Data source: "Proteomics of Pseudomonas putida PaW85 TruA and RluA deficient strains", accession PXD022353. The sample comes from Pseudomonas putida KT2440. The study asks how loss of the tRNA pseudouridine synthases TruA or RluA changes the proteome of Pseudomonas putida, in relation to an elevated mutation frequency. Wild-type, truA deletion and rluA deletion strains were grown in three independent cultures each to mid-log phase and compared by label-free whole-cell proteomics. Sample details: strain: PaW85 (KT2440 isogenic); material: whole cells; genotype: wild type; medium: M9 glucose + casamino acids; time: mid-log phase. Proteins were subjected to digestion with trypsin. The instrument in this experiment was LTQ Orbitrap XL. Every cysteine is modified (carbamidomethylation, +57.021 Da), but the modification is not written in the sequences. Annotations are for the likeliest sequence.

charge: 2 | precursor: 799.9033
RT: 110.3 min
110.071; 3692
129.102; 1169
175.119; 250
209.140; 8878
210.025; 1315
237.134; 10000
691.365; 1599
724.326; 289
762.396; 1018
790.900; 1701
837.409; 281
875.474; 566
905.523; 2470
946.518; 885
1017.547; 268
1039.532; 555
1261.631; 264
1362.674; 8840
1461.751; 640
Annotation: {"y7": 691.365, "y8 +A": 762.396, "y9 +L": 875.474, "y10 +A": 946.518, "y11 +A": 1017.547, "y13 +DE": 1261.631, "y14 +T": 1362.674, "y15 +V": 1461.751, "b2 +HV": 237.134, "b7": 724.326, "b8 +L": 837.409, "y1-H2O": 129.102, "a2": 209.140, "p-H2O 2+": 790.900, "Imm-H": 110.071}
Peptide matches: {"HVTDEAALAGLTDSAK": 0.99}
Elemental formula: C67H111N19O26; Theoretical neutral mass: 1597.7948 Da; Error: -1.7 ppm; Share of listed intensity explained: 90%; Backbone bonds with an ion: 8 of 15; Source protein: oligopeptidase A (prlC, Q88RN3); Residues: 183-198; Precursor neutral mass: 1597.792 Da; Order not shown by the fragments: D4-E5, G10-K16